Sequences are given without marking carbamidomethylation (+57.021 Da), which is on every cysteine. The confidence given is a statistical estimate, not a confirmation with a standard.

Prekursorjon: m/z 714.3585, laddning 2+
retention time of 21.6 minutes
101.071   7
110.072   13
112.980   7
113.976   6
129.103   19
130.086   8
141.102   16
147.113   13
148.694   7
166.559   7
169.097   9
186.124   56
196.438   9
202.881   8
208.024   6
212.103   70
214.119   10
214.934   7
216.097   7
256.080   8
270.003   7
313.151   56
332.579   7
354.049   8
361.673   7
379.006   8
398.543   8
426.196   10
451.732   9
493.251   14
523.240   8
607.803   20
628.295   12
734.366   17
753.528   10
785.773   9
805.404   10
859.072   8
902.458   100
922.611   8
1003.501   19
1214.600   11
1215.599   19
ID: NVPNTPAGSSEVQK (90%)
Precursor error: -1.9 ppm
Explained intensity: 69%
Cleavages seen: 6 of 13
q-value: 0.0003
Protein match: Matrin-type domain-containing protein (LOC115580872, A0A671XJJ4)
Organism: Sparus aurata
Observed mass: 1426.702 Da
Order not shown by the fragments: N1-V2, P3-N4, G8-Q13
Annotated peaks:
ion	m/z
imm. Q	101.071
y_1-H2O	129.103
y_1-NH3	130.086
internal-PA-CO	141.102
y_1	147.113
internal-PA	169.097
a_2	186.124
internal-PN	212.103
b_2	214.119
internal-NT	216.097
internal-PNT	313.151
y_9^2+	451.732
y_10-H2O^2+	493.251
y_12^2+	607.803
y_7	734.366
y_8	805.404
y_9	902.458
y_10	1003.501
y_12	1214.600

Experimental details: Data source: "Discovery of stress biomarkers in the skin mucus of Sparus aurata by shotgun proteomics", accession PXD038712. Sample source (organism): Sparus aurata. Sample conditions: material: skin mucus; treatment: hypoxia. Enzyme: trypsin. Acquired on Q Exactive.